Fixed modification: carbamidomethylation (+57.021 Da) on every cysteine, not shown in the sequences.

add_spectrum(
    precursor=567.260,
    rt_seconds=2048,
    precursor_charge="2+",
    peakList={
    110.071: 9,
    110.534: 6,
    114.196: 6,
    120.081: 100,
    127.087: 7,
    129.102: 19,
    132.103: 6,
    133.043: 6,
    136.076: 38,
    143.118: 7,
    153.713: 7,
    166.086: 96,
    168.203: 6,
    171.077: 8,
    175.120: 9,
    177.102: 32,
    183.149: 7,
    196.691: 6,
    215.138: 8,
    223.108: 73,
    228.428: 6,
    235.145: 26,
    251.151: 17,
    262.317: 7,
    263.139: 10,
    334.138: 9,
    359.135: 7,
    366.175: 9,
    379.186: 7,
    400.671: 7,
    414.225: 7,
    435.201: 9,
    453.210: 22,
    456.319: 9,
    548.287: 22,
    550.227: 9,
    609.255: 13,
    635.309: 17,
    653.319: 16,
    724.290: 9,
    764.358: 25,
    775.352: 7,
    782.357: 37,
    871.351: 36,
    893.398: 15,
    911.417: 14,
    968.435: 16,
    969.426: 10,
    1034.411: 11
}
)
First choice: LHDSISEEGF
Assignment confidence: secure
PTMs: none; Molecular formula: C49H72N12O19; Explained intensity: 58%; Measured neutral mass: 1132.505 Da; Peptide ends: one end was not made by the enzyme; Order not shown by the fragments: L1-H2, I5-S6
Peaks accounted for:
immonium H: 110.07
immonium F: 120.08
y1: 166.09
y2: 223.11
b2: 251.15
y3-H2O: 334.14
b3: 366.18
b4-H2O: 435.20
b4: 453.21
b5-H2O: 548.29
b6-H2O: 635.31
b6: 653.32
b7-H2O: 764.36
b7: 782.36
b8-H2O: 893.40
b8: 911.42
b9: 968.44

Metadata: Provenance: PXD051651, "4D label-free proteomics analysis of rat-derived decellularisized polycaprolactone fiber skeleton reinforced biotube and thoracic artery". Species sampled: Rattus norvegicus. Sample conditions: material: decellularized polycaprolactone fiber reinforced biotube. For digestion, trypsin was used. Spectra were recorded on Orbitrap Fusion using HCD fragmentation.